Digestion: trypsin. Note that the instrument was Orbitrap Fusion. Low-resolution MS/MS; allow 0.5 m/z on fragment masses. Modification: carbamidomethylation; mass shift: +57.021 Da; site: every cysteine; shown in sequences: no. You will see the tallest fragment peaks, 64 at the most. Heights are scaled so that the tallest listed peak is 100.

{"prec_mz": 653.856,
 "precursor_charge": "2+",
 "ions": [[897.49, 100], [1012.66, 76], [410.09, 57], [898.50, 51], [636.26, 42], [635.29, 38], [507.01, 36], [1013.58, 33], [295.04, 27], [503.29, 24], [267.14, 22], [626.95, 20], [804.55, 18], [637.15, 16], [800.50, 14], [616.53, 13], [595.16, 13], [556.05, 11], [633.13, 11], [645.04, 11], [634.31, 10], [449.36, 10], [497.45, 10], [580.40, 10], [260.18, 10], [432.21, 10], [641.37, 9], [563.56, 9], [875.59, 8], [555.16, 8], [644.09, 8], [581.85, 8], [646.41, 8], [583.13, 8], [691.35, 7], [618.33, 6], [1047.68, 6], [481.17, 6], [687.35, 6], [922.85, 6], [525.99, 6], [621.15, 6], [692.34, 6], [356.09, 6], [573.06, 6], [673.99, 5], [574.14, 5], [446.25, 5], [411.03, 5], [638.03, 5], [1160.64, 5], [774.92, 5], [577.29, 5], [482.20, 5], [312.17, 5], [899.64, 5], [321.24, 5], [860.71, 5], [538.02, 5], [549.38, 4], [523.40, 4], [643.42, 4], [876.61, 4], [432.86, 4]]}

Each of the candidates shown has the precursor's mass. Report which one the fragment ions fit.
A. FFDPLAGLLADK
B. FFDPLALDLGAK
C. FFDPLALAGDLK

The answer is C, FFDPLALAGDLK. Matches (b and y ions) = 13 for A, 14 for B and 18 for C.

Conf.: 99%
Peaks accounted for: 260.18 [y2], 432.21 [y4], 503.29 [y5], 616.53 [y6], 687.35 [y7], 800.50 [y8], 897.49 [y9], 449.36 [y9^2+], 1012.66 [y10], 580.40 [y11^2+], 295.04 [b2], 410.09 [b3], 691.35 [b6], 804.55 [b7], 875.59 [b8], 1047.68 [b10], 1160.64 [b11], 267.14 [a2], 507.01 [y10^2+ or b4], 645.04 [parent-18^2+], 411.03 [b3 isotope], 876.61 [b8 isotope], 898.50 [y9 isotope], 1013.58 [y10 isotope]